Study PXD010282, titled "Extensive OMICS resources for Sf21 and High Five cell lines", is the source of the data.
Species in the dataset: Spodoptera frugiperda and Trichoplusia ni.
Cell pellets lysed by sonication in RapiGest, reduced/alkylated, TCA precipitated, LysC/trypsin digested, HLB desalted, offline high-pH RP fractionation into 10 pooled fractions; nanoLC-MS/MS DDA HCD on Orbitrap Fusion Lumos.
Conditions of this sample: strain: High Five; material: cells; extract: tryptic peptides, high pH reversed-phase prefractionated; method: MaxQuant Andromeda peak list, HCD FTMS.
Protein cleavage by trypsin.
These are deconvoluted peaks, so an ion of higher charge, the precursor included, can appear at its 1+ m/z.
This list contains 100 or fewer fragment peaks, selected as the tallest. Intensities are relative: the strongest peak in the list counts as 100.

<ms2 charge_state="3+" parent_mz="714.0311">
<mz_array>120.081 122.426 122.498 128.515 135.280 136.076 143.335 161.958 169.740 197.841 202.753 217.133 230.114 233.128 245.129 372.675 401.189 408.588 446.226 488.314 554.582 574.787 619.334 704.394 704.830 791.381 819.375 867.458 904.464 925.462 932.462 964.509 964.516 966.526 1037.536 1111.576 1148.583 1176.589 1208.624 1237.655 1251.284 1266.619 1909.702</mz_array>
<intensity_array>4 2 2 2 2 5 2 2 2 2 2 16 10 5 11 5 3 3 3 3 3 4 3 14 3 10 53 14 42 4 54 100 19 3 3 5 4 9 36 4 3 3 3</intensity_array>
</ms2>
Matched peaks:
y4	488.314
y6	704.394
y7	867.458
y8	964.509
y9	1111.576
y10	1208.624
b8	819.375
b9	932.462
b11	1176.589
b7-H2O²⁺	372.675
b8-H2O²⁺	401.189
a8	791.381
a9	904.464
a11	1148.583
internal-PF-CO	217.133
internal-PF	245.129
Imm-F	120.081
Imm-Y	136.076
Rank 1: RYSGPNSGLPFPYSESLIR, probability 90%
PTMs: none | Formula: C97H146N26O29 | Precursor error: -1.6 ppm | Intensity explained: 80% | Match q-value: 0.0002 | Source protein: Digestive cysteine proteinase 2 (LOC113494464, A0A7E5VJZ2) | Residues: 311-329 | Stretches of unproven order: R1-G8, S14-E15, S16-R19